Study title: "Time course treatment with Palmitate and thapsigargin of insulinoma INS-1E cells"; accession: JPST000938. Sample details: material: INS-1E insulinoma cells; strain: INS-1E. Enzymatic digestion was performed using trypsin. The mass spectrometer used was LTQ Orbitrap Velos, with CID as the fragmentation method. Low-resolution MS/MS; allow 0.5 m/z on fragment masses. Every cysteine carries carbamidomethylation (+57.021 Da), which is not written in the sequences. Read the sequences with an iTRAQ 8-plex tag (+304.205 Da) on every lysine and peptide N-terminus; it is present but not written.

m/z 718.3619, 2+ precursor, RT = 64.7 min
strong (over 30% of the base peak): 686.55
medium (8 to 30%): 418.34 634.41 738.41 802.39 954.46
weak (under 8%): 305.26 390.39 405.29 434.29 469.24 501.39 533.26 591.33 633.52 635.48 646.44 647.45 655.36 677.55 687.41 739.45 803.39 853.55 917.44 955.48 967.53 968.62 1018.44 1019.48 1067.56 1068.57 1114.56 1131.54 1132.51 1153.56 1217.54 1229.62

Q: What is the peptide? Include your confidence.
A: ITDFGEFM(ox)R, probability 99%

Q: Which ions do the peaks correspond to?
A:
469.24 → y3
802.39 → y6
1018.44 → y8
418.34 → b1
634.41 → b3
967.53 → b6
1114.56 → b7
501.39 → b2-H2O
635.48 → b3 iso1
803.39 → y6 iso1
968.62 → b6 iso1
1019.48 → y8 iso1

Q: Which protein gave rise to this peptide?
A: Integrator complex subunit 13 (Ints13, A0A8I5ZWB2, Rattus norvegicus), residues 415 to 423.

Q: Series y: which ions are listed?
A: y3, y6 and y8.

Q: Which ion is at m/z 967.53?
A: That peak, m/z 967.53, is b6: the first 6 residues (ITDFGE), charge 1+.